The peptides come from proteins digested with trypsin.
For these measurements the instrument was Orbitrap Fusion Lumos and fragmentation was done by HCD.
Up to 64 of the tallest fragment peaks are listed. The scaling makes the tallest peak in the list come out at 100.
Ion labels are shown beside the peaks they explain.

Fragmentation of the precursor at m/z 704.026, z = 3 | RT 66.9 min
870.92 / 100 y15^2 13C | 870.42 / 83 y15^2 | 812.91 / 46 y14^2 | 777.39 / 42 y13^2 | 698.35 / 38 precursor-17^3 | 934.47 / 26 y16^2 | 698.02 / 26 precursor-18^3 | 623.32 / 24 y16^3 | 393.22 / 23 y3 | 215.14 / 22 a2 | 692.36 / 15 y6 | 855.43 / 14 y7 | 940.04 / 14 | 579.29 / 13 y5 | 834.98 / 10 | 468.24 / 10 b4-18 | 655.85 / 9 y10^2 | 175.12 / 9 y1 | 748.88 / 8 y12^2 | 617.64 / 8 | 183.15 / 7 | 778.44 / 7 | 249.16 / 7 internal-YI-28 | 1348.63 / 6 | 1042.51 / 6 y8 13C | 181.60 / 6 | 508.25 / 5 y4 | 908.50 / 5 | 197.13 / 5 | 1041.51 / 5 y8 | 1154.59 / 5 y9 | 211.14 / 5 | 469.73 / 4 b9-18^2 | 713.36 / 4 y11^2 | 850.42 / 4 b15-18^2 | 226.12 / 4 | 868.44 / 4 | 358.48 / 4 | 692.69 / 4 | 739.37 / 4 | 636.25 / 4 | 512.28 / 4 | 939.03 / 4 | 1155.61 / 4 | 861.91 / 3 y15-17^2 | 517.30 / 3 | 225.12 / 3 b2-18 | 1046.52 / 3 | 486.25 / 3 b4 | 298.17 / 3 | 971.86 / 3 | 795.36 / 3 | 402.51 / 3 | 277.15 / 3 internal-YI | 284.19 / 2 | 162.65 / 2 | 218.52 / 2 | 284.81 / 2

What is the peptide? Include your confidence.
ELKDAGADRIWYIADAFR (0.99)